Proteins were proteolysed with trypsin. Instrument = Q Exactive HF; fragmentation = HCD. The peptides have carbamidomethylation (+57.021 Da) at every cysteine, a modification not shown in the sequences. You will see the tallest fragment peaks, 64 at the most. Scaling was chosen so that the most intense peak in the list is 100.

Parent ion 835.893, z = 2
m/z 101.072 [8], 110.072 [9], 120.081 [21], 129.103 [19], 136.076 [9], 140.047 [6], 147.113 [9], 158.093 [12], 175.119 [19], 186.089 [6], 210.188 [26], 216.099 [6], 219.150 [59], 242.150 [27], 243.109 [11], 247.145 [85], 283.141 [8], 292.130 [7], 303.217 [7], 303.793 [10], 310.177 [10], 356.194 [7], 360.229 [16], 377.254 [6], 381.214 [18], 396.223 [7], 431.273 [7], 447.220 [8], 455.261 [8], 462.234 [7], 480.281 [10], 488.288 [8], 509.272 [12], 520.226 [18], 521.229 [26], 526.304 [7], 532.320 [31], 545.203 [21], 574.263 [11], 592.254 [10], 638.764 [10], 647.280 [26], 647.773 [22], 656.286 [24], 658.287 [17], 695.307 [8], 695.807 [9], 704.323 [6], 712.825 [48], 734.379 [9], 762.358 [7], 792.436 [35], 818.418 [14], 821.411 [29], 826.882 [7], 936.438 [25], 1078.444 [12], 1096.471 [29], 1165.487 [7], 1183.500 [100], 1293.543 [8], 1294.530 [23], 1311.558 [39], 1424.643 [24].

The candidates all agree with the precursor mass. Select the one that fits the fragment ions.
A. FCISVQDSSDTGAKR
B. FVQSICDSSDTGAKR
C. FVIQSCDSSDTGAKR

FVIQSCDSSDTGAKR, labeled C.

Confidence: firm
Ion assignments:
imm(Q): 101.07
imm(F): 120.08
y1-NH3: 158.09
y1: 175.12
int(QS): 216.10
a2: 219.15
int(IQ): 242.15
b2: 247.15
y2: 303.22
b3: 360.23
y4: 431.27
b4: 488.29
y5: 532.32
y11^2: 592.25
y12-H2O^2: 647.28
y12-NH3^2: 647.77
y12^2: 656.29
y13^2: 712.83
y7: 734.38
y14^2: 762.36
y8: 821.41
p-H2O^2: 826.88
y9: 936.44
y10: 1096.47
y11-H2O: 1165.49
y11: 1183.50
y12-H2O: 1293.54
y12-NH3: 1294.53
y12: 1311.56
y13: 1424.64